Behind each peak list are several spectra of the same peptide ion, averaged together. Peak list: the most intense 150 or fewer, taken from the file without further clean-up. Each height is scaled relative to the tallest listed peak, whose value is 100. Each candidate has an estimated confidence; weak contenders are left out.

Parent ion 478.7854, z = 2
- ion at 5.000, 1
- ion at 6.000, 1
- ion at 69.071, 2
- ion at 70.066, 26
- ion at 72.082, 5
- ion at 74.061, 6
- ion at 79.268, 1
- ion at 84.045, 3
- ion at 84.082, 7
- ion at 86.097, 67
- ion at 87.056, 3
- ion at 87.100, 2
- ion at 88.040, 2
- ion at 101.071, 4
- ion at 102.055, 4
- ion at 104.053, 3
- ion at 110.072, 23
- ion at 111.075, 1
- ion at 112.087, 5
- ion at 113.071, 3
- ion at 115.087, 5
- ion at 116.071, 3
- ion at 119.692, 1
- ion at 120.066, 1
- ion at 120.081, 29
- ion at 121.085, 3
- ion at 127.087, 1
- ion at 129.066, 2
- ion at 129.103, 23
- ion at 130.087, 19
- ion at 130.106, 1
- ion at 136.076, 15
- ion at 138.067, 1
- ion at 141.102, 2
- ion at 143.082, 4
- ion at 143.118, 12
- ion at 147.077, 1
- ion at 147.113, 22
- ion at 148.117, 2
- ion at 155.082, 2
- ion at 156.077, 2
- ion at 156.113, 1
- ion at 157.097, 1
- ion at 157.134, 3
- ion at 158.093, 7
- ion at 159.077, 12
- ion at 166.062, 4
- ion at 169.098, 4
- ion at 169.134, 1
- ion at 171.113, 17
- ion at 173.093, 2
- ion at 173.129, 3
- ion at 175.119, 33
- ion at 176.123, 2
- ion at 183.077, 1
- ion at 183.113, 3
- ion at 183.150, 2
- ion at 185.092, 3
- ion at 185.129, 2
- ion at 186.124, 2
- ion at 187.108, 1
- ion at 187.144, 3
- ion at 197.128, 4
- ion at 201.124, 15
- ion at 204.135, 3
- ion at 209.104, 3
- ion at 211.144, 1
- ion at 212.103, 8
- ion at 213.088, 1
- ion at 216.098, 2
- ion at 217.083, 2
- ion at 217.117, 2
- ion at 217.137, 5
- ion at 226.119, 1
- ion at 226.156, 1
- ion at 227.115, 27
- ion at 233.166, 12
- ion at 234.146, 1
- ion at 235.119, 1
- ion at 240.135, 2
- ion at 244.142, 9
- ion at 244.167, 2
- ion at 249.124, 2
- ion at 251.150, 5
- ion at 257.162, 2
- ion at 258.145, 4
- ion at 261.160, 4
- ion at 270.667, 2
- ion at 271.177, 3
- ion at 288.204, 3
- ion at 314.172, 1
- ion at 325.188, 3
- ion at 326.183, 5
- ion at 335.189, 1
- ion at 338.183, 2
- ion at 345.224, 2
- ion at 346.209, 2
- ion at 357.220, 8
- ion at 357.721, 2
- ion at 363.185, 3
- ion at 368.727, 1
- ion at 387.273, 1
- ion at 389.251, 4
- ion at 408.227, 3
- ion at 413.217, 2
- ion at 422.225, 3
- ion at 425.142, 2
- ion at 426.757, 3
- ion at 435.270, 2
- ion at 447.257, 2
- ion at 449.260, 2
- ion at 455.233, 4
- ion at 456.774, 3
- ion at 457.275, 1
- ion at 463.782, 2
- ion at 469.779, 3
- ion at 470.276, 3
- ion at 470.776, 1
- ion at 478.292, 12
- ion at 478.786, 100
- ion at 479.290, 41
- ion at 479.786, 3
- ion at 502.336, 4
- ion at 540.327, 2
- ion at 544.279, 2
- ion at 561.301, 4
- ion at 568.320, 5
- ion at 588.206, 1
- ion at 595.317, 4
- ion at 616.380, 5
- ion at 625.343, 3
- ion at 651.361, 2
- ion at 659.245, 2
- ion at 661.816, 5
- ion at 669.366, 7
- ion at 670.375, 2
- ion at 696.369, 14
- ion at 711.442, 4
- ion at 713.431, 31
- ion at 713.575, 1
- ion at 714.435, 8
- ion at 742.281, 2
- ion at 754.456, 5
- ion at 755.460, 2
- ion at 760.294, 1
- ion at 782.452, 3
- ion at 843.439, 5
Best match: SRPNLTIR [99%]
Calculated mass: 955.5563 Da; Intensity explained: 50%; Backbone bonds with an ion: 7 of 7; Protein: Oxygen-dependent choline dehydrogenase (betA, P17444); Position in protein: 210-217; Organism: Escherichia coli; Order taken from the database: none
Assignments: 175.12 [y1] | 288.20 [y2] | 389.25 [y3] | 502.34 [y4] | 616.38 [y5] | 713.43 [y6] | 357.22 [y6^2] | 435.27 [y7^2] | 244.14 [b2] | 455.23 [b4] | 568.32 [b5] | 669.37 [b6] | 335.19 [b6^2] | 782.45 [b7] | 158.09 [y1-17] | 271.18 [y2-17] | 426.76 [y7-17^2] | 227.12 [b2-17] | 651.36 [b6-18] | 326.18 [b6-18^2] | 540.33 [a5] | 754.46 [a7] | 469.78 [p-18^2] | 478.79 [p^2] | 325.19 [PNL internal] | 70.07 [immonium P] | 74.06 [immonium T] | 86.10 [immonium L/I] | 87.06 [immonium N] | 112.09 [immonium R-17] | 87.10 [immonium L/I M+1] | 176.12 [y1 M+1] | 357.72 [y6^2 M+1] | 470.28 [p-18^2 M+1] | 470.78 [p-18^2 M+2] | 479.29 [p^2 M+1] | 479.79 [p^2 M+2] | 670.38 [b6 M+1] | 714.44 [y6 M+1] | 755.46 [a7 M+1]

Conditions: The sample analysed here came from Escherichia coli. Fragment ions were generated by HCD.